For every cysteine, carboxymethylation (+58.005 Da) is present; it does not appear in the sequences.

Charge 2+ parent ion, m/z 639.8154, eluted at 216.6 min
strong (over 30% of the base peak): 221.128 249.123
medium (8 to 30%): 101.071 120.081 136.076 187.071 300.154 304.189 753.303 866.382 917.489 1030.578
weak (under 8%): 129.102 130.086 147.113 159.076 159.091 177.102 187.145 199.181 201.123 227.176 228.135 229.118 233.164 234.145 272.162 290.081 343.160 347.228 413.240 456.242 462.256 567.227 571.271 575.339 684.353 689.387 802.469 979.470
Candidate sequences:
#1 DALLLWCQMK (99%)
Modifications: only the fixed ones | Monoisotopic mass: 1277.6148 Da | Mass error: +1.1 ppm | Bond coverage: 6 of 9 | Order not shown by the fragments: D1-A2, C7-M9
Interpreted peaks: 101.07 = imm Q | 129.10 = y1-18 | 130.09 = y1-17 | 147.11 = y1 | 159.08 = a2 | 159.09 = imm W | 187.07 = b2 | 272.16 = a3 | 300.15 = b3 | 413.24 = b4 | 567.23 = y4 | 753.30 = y5 | 866.38 = y6 | 979.47 = y7

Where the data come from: Organisms in this study: Callithrix jacchus and Mus musculus. Postsynaptic density purified by differential and sucrose gradient centrifugation; reduction, carboxymethylation, desalting, trypsin digestion; nano-LC C18 250 min gradient on Q Exactive HF-X, positive mode, top-10 data-dependent acquisition, label-free quantification. Protein digestion was performed with trypsin. Instrument used: Q Exactive HF-X. Fragmentation used: HCD.